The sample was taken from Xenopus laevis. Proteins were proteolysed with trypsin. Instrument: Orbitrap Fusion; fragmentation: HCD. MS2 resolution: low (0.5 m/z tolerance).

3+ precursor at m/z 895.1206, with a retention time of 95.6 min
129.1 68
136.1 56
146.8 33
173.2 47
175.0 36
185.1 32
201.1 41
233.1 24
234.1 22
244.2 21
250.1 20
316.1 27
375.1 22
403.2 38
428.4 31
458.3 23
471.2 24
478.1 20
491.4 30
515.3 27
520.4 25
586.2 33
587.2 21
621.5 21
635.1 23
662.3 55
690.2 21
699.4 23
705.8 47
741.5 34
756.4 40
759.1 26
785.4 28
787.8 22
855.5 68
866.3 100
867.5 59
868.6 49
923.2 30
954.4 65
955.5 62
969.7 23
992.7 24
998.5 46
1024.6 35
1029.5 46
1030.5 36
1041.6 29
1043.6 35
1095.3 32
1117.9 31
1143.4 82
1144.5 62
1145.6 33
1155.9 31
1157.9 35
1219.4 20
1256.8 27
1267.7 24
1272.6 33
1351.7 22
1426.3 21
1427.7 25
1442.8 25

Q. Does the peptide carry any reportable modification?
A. No modifications to list.

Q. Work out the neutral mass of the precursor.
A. The neutral mass is 2682.340 Da, from (m/z − 1.00728) × 3.

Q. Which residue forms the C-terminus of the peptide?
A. The residue is arginine (R).

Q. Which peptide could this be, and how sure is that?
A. NRTVDIGVVSAEDALNYGFSGVMLR [confident]

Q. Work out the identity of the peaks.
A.
  175.0 y1
  428.4 b8^2
  471.2 b4
  478.1 b9^2
  515.3 y9^2
  586.2 b5
  621.5 b12^2
  662.3 y6
  699.4 b6
  756.4 b7
  855.5 b8
  866.3 y8
  867.5 y8 M+1
  954.4 b9
  1029.5 y9
  1030.5 y9 M+1
  1041.6 b10
  1143.4 y10
  1144.5 y10 M+1
  1427.7 b14
  1442.8 y13

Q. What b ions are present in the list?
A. b4, b5, b6, b7, b8, b9, b10, b12 and b14.